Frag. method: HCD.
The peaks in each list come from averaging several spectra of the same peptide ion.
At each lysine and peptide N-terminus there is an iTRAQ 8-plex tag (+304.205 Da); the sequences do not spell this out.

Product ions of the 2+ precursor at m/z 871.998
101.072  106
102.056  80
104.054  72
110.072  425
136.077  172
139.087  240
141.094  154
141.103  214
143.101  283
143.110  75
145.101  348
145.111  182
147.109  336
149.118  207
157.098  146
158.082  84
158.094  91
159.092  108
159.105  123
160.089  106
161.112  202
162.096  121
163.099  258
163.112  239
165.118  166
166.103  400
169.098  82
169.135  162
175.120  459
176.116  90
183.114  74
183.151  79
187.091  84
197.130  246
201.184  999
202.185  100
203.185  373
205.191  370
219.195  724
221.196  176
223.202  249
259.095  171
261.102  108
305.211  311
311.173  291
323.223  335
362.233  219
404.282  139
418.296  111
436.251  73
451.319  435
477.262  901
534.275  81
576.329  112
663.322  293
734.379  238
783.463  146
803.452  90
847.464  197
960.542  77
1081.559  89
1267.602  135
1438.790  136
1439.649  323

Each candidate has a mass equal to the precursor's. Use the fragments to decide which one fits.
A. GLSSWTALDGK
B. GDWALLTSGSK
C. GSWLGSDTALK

Which one? B, GDWALLTSGSK. The b and y ion matches total 2 for A, 7 for B and 2 for C.

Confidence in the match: 0.99
Peak identities: imm. W (159.09), whole tag (305.21), b1 (362.23), y1 (451.32), b2 (477.26), b4 (734.38), y5 (783.46), b5 (847.46), b6 (960.54)